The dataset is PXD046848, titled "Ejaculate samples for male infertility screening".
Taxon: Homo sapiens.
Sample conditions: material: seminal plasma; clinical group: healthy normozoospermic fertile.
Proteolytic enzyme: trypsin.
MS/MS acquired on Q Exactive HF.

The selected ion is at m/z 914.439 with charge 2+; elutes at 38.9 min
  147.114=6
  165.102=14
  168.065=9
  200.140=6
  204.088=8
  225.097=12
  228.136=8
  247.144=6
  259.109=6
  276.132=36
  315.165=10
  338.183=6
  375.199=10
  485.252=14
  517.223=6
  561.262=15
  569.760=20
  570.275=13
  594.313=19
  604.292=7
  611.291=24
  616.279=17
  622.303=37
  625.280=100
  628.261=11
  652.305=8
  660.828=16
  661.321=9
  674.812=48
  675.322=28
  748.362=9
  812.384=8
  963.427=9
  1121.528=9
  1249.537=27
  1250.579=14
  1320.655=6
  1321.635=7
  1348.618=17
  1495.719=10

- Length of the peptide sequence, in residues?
  16 amino acid residues.

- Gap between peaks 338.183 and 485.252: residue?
  A gap of 147.069 fits phenylalanine (F), residue mass 147.068.

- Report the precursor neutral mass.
  The expression (m/z − 1.00728) × 2 evaluates to 1826.863 Da.

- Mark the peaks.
  225.097 (b2 +HS); 338.183 (b3 +L); 485.252 (b4 +F); 622.303 (b5 +H); 963.427 (b8 +PED); 561.262 (b10^2 +TG); 1249.537 (b11 +Q); 625.280 (b11^2); 1348.618 (b12 +V); 674.812 (b12^2); 1495.719 (b13 +F); 748.362 (b13^2); 812.384 (b14^2 +Q); 315.165 (y3-H2O); 604.292 (b5-H2O); 616.279 (b11-H2O^2); 594.313 (a5); 247.144 (int(VF)); 276.132 (int(FQ)); 375.199 (int(QVF))

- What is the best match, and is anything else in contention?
  HSLFHPEDTGQVFQVS, 99%

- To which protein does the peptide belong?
  Prostate-specific antigen (KLK3, P07288), residues 78 to 93.

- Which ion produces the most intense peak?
  m/z 625.280 corresponds to b11^2, i.e. the first 11 residues (HSLFHPEDTGQ), charge 2+.

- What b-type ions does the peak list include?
  b2, b3, b4, b5, b8, b10, b11, b12, b13 and b14.